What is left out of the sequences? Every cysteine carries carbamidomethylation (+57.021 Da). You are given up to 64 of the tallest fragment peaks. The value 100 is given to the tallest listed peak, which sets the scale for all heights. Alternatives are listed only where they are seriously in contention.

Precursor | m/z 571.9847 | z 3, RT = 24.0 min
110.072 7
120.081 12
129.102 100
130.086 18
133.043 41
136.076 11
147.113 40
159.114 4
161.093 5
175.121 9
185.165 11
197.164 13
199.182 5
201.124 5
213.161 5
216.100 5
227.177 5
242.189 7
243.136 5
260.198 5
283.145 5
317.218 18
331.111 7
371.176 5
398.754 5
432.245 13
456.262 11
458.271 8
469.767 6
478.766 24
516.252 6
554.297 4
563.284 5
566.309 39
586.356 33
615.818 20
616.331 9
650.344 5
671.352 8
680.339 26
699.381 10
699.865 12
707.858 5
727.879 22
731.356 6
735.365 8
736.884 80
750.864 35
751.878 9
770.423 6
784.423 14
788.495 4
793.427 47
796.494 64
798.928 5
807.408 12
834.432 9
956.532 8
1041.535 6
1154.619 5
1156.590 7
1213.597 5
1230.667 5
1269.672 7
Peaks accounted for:
129.102 → y1-18
130.086 → y1-17
147.113 → y1
159.114 → y3^2
242.189 → b2
260.198 → y2
317.218 → y3
432.245 → y4
458.271 → y8^2
566.309 → p-17^3
615.818 → y11^2
680.339 → y12^2
699.381 → b12^2
727.879 → b13^2
736.884 → y13^2
784.423 → b14^2
793.427 → y14^2
1156.590 → y10-17
1213.597 → y11-17
Candidate: KLLEGEEDRLVN[+0.9840]GIK - 99%
Molecular formula: C74H128N20O26 | Theoretical neutral mass: 1712.9309 Da | Bond coverage: 9 of 14 | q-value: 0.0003 | Measured neutral mass: 1712.932 Da | Order taken from the database: G5-E7, D8-V11

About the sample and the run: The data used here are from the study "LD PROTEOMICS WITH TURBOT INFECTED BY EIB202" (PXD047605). The sample is from Scophthalmus maximus. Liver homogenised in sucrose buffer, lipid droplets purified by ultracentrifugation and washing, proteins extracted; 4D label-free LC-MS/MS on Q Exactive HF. Experimental condition: material: liver lipid droplets; time: 48 hours post-injection; treatment: PBS injection (control). Digestion was done with trypsin. Precursors were fragmented using HCD; instrument: Q Exactive HF.